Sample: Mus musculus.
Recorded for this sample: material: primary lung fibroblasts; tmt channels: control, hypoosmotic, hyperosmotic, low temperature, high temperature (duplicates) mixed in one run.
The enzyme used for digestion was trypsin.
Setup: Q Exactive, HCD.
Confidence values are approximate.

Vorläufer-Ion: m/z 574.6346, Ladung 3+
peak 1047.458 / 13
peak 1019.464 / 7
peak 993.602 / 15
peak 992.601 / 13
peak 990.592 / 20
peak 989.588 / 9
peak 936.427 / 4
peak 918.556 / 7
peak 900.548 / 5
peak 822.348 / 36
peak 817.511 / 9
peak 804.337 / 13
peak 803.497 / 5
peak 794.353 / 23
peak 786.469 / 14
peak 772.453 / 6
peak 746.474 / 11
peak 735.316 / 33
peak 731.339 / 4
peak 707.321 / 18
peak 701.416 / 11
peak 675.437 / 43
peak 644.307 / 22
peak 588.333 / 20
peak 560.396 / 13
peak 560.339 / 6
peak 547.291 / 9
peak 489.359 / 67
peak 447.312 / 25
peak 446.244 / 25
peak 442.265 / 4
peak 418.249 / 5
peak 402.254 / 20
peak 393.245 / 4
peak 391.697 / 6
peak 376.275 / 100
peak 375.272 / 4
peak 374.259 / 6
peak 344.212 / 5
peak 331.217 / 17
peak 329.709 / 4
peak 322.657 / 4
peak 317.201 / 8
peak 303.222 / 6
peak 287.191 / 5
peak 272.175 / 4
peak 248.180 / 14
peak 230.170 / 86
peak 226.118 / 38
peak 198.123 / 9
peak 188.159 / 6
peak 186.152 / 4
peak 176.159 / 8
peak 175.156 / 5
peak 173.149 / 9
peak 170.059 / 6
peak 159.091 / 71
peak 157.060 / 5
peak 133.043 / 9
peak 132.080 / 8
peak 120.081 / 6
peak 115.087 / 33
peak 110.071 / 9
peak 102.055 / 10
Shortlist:
1. [TMT6plex]-SEEC[Carbamidomethyl]SPQWLK[TMT6plex], 99%
Explained intensity: 65%
Bonds covered: 8 of 9
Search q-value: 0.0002
Measured neutral mass: 1720.882 Da
Assigned peaks: {"imm. E": 102.06, "imm. C(cam)": 133.04, "imm. W": 159.09, "PQ-CO internal": 198.12, "PQ internal": 226.12, "intact tag": 230.17, "b1": 317.20, "y3-NH3^2+": 329.71, "y1": 376.28, "y4^2+": 402.25, "a2": 418.25, "y5-NH3^2+": 442.27, "b2": 446.24, "y2": 489.36, "a3": 547.29, "y3": 675.44, "a4": 707.32, "b4": 735.32, "y4-NH3": 786.47, "a5": 794.35, "y4": 803.50, "b5-H2O": 804.34, "b5": 822.35, "y5": 900.55, "a7": 1019.46, "b7": 1047.46}